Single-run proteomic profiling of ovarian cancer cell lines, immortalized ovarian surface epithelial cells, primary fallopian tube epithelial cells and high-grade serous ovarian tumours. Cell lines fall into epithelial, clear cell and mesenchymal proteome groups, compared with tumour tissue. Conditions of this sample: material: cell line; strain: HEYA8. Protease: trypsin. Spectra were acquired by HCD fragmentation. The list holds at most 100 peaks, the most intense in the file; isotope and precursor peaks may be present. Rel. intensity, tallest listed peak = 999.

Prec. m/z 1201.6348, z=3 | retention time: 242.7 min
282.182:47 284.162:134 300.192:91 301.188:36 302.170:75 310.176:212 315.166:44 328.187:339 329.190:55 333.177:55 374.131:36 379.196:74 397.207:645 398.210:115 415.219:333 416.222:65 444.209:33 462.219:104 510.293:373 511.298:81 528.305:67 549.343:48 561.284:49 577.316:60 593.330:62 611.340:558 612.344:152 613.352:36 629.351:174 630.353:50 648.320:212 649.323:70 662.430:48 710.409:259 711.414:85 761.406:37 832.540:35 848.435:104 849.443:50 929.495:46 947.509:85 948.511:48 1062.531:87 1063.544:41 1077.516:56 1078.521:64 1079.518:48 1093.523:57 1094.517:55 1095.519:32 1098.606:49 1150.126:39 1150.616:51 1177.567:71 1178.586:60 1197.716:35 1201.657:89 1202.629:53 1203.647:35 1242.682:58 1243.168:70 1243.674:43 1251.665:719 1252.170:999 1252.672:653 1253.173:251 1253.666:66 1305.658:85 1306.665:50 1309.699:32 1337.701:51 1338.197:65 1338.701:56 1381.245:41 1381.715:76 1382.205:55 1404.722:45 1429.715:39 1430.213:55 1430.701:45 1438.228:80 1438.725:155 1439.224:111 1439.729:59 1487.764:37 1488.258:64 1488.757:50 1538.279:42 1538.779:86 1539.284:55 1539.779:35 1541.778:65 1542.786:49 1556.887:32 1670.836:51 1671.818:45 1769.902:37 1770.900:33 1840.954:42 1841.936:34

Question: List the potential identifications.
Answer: (ac)-ATLSLTVNSGDPPLGALLAVEHVKDDVSISVEEGK
Match confidence: secure
Close rivals: none found

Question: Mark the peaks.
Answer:
1252.170: y24++ isotope
1251.665: y24++
1252.672: y24++ 2nd isotope
397.207: b4-H2O
611.340: b6-H2O
510.293: b5-H2O
328.187: b3
415.219: b4
710.409: b7-H2O
1253.173: y24++ 3rd isotope
310.176: b3-H2O
648.320: y6
629.351: b6
1438.725: y28++ isotope
612.344: b6-H2O isotope
284.162: int(TLS-H2O)
398.210: b4-H2O isotope
1439.224: y28++ 2nd isotope
848.435: y8
462.219: y4
300.192: a3
1062.531: y10
1538.779: y30++ isotope
947.509: y9
1305.658: y12
711.414: b7-H2O isotope
511.298: b5-H2O isotope
1438.228: y28++
302.170: int(TLS)
1177.567: y11
649.323: y6 isotope
1243.168: y24-NH3++
528.305: b5
1338.197: y26++ isotope
1541.778: y14
416.222: b4 isotope
1488.258: y29++ isotope
1439.729: y28++ 3rd isotope
1242.682: y24-H2O++
1338.701: y26++ 2nd isotope
1539.284: y30++ 2nd isotope
329.190: b3 isotope
333.177: y3
1430.213: y28-NH3++ isotope
1337.701: y26++
1670.836: y15
1488.757: y29++ 2nd isotope
849.443: y8 isotope
630.353: b6 isotope
1306.665: y12 isotope
561.284: y5
1542.786: y14 isotope
549.343: int(PPLGAL)
948.511: y9 isotope
929.495: b9
1404.722: y13
315.166: y3-H2O
1243.674: y24-NH3++ isotope
1538.279: y30++
1840.954: y17
1429.715: y28-NH3++
1487.764: y29++
761.406: y7
1769.902: y16
374.131: int(NSGD)
613.352: b6-H2O 2nd isotope
1539.779: y30++ 3rd isotope
444.209: y4-H2O
1770.900: y16 isotope

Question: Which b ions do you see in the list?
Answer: b3, b4, b5, b6 and b9.